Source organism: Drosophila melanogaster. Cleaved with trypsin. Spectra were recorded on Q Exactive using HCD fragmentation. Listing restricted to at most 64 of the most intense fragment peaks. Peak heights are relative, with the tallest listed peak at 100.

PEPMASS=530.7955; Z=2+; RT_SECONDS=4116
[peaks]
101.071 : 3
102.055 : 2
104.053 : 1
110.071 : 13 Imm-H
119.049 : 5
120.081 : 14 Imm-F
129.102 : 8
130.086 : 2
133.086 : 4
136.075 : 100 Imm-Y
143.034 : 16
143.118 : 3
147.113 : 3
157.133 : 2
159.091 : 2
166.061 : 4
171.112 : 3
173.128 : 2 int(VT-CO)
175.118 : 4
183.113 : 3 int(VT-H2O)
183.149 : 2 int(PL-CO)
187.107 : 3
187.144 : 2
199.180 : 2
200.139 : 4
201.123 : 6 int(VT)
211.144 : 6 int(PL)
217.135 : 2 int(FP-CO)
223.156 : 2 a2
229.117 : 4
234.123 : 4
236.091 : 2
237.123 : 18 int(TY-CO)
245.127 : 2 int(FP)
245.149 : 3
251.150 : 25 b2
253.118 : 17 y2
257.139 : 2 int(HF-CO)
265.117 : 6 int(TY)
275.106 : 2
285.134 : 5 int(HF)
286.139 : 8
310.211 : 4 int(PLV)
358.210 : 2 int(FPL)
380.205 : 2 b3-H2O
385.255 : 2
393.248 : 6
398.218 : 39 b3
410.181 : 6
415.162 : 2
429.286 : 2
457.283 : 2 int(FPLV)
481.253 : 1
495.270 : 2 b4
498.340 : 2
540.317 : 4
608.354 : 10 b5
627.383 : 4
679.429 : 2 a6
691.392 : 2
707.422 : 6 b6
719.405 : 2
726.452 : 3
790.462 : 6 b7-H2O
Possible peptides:
1. IHFPLVTYA: secure
Cleavages seen: 6 of 8 | Cleavage: one end was not made by the enzyme | Order not fixed by the main ion series: I1-H2, Y8-A9